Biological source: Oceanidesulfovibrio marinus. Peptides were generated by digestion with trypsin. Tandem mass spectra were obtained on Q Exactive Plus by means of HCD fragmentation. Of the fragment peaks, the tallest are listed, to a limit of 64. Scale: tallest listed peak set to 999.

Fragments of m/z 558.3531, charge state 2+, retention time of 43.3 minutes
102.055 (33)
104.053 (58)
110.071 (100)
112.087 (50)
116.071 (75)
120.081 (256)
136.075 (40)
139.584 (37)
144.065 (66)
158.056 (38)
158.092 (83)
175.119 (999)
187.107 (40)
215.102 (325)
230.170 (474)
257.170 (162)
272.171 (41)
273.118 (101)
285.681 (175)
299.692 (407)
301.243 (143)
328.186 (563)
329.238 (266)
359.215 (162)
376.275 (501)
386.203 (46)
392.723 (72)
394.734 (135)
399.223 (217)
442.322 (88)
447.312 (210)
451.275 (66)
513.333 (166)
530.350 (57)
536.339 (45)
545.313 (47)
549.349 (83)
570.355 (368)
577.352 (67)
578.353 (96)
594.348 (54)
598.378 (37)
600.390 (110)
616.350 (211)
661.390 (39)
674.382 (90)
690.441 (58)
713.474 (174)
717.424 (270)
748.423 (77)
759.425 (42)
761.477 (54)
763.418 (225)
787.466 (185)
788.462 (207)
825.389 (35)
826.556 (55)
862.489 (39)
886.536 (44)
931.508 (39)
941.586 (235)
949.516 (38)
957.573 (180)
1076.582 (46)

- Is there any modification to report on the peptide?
  Yes. What should be reported: a TMT 6/10/11-plex tag on the N-terminus.

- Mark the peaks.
  175.119 -> y1, 230.170 -> tag ion, 329.238 -> b1, 941.586 -> b7, 787.466 -> y7, 713.474 -> b5, 301.243 -> a1, 600.390 -> b4, 273.118 -> y2-NH3, 674.382 -> y6, 442.322 -> b2, 158.092 -> y1-NH3, 549.349 -> p-H2O^2, 826.556 -> b6, 112.087 -> imm. R-NH3, 386.203 -> y3-NH3

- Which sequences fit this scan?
  [+229.1629]-VLGTLLDR, probability 0.99
Looks chimeric with: [+229.1629]-VSEAFVSMM[+15.9949]AK[+229.1629] (3+), giving 376.275 -> y1, 447.312 -> y2, 545.313 -> b3, 594.348 -> y3, 616.350 -> b4, 763.418 -> b5, 862.489 -> b6, 949.516 -> b7